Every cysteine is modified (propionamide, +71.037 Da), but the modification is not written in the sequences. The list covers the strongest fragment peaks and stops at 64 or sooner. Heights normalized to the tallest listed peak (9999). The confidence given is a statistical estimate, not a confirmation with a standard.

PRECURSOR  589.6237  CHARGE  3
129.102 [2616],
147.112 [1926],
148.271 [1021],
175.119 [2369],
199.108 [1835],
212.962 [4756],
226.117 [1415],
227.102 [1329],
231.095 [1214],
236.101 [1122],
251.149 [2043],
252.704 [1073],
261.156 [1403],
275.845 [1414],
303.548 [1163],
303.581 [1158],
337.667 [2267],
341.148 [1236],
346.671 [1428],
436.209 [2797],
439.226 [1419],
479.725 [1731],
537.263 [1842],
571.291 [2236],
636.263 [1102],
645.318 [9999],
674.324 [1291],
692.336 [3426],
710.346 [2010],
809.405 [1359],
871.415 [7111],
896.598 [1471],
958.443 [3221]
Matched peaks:
| m/z | ion |
|---|---|
| 147.112 | y1 |
| 645.318 | y6 |
| 871.415 | y8 |
| 436.209 | y8^2 |
| 958.443 | y9 |
| 479.725 | y9^2 |
| 251.149 | b2 |
| 439.226 | b4 |
| 710.346 | b7 |
| 809.405 | b8 |
| 674.324 | b13^2 |
| 129.102 | y1-18 |
| 692.336 | b7-18 |
| 346.671 | b7-18^2 |
| 199.108 | internal-TP |
| 226.117 | internal-PQ |
| 227.102 | internal-PE |
First choice: HLSTPSSVSPEPQDSAK (very high, 99%)
Modifications: none; Elemental formula: C74H119N21O29; Monoisotopic mass: 1765.8483 Da; Precursor error: +0.6 ppm; Cleavages seen: 8 of 16; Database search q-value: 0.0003; Order not fixed by the main ion series: H1-L2, S3-T4, P5-S7, P10-E11, P12-Q13, D14-A16

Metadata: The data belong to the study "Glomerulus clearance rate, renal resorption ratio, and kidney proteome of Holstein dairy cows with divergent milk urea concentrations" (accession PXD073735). Sample from Bos taurus. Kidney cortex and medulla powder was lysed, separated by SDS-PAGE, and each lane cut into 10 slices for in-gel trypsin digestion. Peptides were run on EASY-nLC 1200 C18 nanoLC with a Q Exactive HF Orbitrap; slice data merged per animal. Recorded for this sample: strain: German Holstein; material: kidney cortex and medulla; medium: total mixed ration, 15% crude protein. Digestion was done with trypsin. Instrument for these spectra: Q Exactive HF.